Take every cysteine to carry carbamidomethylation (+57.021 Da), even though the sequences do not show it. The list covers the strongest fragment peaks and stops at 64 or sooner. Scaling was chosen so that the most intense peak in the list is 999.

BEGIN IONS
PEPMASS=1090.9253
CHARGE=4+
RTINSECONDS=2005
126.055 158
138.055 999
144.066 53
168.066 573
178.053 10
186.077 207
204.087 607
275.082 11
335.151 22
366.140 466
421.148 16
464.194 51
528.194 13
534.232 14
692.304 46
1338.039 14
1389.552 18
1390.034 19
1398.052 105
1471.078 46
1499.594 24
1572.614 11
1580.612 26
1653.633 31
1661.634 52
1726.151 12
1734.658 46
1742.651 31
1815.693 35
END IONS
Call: CNSGFALDMEERN(+1768.64)CTDIDECR, probability 90%
Formula: C168H270N36O90S4; Monoisotopic mass: 4359.6540 Da; Error: +4.1 ppm; Share of listed intensity explained: 90%; Backbone bonds with an ion: 4 of 20; From protein: Fibrillin-2 (FBN2, P35556); Protein positions: 1100-1120
Annotation:
- 335.151: y2
- 464.194: y3
- 692.304: y5
- 275.082: b2
- 138.055: oxonium HexNAc fragment
- 144.066: oxonium HexNAc fragment
- 168.066: oxonium HexNAc-2H2O
- 186.077: oxonium HexNAc-H2O
- 204.087: oxonium HexNAc
- 366.140: oxonium HexHexNAc
- 528.194: oxonium Hex2HexNAc
- 1398.052: Y1²⁺
- 1471.078: Y1+Fuc²⁺
- 1499.594: Y2²⁺
- 1572.614: Y2+Fuc²⁺
- 1580.612: Y3²⁺
- 1661.634: Y4²⁺
- 1742.651: Y5²⁺

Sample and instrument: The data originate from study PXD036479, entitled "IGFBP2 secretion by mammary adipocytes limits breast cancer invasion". Derived from Homo sapiens. Sample conditions: material: conditioned medium; extract: GFP-trap immunoprecipitation after DTBP cross-linking. The sample was digested using trypsin. Fragmentation: HCD; instrument: Q Exactive HF.